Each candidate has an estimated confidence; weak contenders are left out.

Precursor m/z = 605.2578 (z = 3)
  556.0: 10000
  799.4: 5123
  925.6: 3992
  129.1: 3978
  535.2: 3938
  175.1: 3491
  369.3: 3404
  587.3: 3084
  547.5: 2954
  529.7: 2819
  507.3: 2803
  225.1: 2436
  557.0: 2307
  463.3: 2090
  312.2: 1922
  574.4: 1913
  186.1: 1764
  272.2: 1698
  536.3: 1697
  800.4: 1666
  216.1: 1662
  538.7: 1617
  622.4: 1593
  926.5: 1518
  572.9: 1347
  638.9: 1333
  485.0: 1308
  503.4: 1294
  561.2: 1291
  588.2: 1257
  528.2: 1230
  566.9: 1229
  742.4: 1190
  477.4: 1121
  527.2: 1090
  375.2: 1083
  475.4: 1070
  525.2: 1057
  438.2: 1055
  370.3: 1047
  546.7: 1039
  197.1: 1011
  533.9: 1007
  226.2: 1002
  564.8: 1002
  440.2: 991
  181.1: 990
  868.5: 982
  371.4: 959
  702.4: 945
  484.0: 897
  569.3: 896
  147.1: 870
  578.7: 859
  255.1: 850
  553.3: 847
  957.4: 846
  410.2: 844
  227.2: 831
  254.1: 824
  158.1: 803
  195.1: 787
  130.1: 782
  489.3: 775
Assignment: SQSHSQSQSHSPS[+79.9663]PPR (75%); alternatively SQSHSQSQSHS[+79.9663]PSPPR (25%)
Localization is not certain.
Protein's organism: Mus musculus; Measured neutral mass: 1812.752 Da
Identified fragments, taking the likeliest candidate:
| m/z | ion |
|---|---|
| 175.1 | y1 |
| 272.2 | y2 |
| 369.3 | y3 |
| 536.3 | y4 |
| 216.1 | b2 |
| 440.2 | b4 |
| 527.2 | b5 |
| 742.4 | b7 |
| 957.4 | b9 |
| 158.1 | y1-NH3 |
| 254.1 | y2-H2O |
| 438.2 | y4-H3PO4 |
| 535.2 | y5-H3PO4 |
| 622.4 | y6-H3PO4 |
| 638.9 | y12-H3PO4++ |
| 572.9 | prec-H3PO4+++ |
| 370.3 | y3 isotope |

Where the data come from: Sample organism: Mus musculus. Data acquired on Orbitrap Fusion Lumos. Fragment masses are of low resolution, good to about 0.5 m/z.